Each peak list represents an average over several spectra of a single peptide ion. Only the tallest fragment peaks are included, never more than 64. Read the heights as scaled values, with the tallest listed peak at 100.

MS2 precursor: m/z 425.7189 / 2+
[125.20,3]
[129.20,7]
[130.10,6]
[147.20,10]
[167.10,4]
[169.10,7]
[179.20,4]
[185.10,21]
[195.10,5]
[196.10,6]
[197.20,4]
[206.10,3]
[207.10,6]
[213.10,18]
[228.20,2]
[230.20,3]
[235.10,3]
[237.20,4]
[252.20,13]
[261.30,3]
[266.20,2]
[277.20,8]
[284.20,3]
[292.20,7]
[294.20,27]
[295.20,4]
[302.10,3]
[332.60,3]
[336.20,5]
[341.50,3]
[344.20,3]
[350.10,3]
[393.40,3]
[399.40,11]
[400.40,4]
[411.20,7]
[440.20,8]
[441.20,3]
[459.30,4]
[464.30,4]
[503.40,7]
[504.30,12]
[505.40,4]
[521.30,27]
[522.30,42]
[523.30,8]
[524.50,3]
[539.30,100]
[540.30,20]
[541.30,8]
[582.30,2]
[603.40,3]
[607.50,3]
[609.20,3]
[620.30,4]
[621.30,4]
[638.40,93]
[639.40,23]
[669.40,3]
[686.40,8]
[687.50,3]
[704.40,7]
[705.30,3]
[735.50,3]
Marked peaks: y1 +K = 147.20, y3 +TY = 411.20, y4 +Q = 539.30, y5 +V = 638.40, y6 +P = 735.50, b2 +DP = 213.10, b4 +VQ = 440.20, b5 +T = 541.30, b6 +Y = 704.40, y2-H2O = 292.20, y4-H2O = 521.30, y4-NH3 = 522.30, y5-NH3 = 621.30, b2-H2O = 195.10, b3-H2O = 294.20, b6-H2O = 686.40, a2 = 185.10, a3 = 284.20, b4 M+1 = 441.20, y4 M+1 = 540.30, y5 M+1 = 639.40, b6-H2O M+1 = 687.50, b6 M+1 = 705.30
Best candidate: DPVQTYK, probability 99%
Chemical formula: C38H59N9O13
Calculated monoisotopic mass: 849.4232 Da
Intensity explained: 70%
Protein: 4-amino-5-hydroxymethyl-2-methylpyrimidine phosphate synthase (nmt1, P36597)
Protein positions: 233-239

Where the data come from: The sample was taken from Schizosaccharomyces pombe. Ion dissociation was performed by CID. Fragment tolerance: 0.5 m/z.